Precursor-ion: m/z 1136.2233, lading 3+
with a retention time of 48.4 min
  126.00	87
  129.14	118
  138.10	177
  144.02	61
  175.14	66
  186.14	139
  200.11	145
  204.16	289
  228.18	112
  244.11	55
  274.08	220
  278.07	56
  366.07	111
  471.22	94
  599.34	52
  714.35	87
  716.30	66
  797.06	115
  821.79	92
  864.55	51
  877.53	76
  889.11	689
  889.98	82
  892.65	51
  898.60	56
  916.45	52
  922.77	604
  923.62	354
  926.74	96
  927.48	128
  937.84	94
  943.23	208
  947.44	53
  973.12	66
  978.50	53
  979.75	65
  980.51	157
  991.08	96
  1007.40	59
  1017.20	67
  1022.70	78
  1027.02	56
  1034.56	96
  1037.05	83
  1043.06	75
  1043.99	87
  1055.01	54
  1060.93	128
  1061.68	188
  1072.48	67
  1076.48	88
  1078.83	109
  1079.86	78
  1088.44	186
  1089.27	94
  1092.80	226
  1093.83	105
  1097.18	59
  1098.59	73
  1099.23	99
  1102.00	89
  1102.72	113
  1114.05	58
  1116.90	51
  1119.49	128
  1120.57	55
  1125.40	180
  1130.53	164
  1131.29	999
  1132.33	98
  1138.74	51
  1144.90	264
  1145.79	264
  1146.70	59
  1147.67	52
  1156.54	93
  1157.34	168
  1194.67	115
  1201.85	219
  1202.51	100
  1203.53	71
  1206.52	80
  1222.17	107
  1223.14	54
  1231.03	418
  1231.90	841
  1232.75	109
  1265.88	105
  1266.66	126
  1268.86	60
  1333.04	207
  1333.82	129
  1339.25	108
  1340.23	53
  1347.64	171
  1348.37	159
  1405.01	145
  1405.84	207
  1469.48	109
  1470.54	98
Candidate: NLNEKDYELLCLDGTRKPVEEYANCHLAR (prob. 99%)
Modified residues: none | Theoretical neutral mass: 3405.6446 Da | Precursor mass error: +1.0 ppm | Matched intensity: 24% | Taxon: Homo sapiens | Precursor neutral mass: 3405.648 Da
Identified fragments:
y16^2 922.77
b21^2 1231.03
y20^2 1144.90
y19^2 1088.44
b23^2 or y23^2 1347.64
precursor-H2O^3 1130.53
a2 200.11
y24^2 or b24^2 1405.01
b9 1119.49
b2 228.18
y22^2 1265.88
b4 471.22
b19^2 1102.00
y9 1076.48
b6 714.35
y26^3 1022.70
b7 877.53
b18-H2O^2 1043.06
y1 175.14
y23^3 898.60
b9 M+1 1120.57
a8 978.50
y8 947.44

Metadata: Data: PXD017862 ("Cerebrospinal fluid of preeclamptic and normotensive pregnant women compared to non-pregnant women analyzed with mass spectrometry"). The sample was prepared from Homo sapiens. CSF (1 mL) taken before anesthetic administration, centrifuged within one hour, stored at -80 °C; label-free LC-MS/MS on an Orbitrap Fusion Lumos. The sample: material: cerebrospinal fluid. Protein digestion was performed with trypsin. Instrument: Orbitrap Fusion Lumos, HCD. Fragments were measured at unit resolution, so match them within 0.5 m/z.